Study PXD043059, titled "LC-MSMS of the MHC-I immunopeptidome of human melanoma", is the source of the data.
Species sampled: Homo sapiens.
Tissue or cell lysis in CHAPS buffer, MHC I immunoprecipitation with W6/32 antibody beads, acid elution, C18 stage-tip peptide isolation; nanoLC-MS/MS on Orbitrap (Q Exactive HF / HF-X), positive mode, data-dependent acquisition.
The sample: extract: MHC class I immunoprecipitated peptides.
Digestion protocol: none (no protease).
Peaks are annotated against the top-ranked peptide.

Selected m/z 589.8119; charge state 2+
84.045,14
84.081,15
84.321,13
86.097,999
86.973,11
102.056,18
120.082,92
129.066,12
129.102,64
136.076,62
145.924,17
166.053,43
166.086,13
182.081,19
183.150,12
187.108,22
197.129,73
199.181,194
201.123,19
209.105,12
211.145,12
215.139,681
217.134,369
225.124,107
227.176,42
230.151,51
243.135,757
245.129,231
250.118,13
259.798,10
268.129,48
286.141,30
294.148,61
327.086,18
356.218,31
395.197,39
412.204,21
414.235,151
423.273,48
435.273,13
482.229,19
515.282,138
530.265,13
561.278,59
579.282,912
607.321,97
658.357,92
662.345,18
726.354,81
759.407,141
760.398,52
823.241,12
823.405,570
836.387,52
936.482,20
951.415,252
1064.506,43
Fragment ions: {"84.045": "E-18 immonium", "84.081": "K-17 immonium", "86.097": "L/I immonium", "102.056": "a(1)", "120.082": "F immonium", "166.053": "y(1)", "183.150": "internal IP-28", "211.145": "internal IP", "215.139": "a(2)", "217.134": "internal PF-28", "225.124": "b(2)-18", "230.151": "y(2)-64", "243.135": "b(2)", "245.129": "internal PF", "268.129": "internal PST-18", "286.141": "internal PST", "294.148": "y(2)", "356.218": "b(3)", "395.197": "y(3)", "412.204": "y(7)^2", "414.235": "internal PSTK", "482.229": "y(4)", "515.282": "y(5)-64", "530.265": "internal PFPST", "561.278": "y(5)-18", "579.282": "y(5)", "658.357": "internal PFPSTK", "726.354": "y(6)", "759.407": "y(7)-64", "823.405": "y(7)", "936.482": "y(8)"}
Sequence: EIIPFPSTKM[Oxidation] - 0.99
PTMs: oxidation on M10; Chemical formula: C54H87N11O16S; Intensity explained: 83%; Bond coverage: 8 of 9; Organism: Homo sapiens; Precursor neutral mass: 1177.609 Da; Order taken from the database: E1-I2
Probably co-isolated: ILDNDGDRLF, 2+, precursor 589.30. Ions: y(1) 166.086, b(2) 227.176, y(3) 435.273, y(5) 607.321, y(7) 836.387, y(8) 951.415, y(9) 1064.506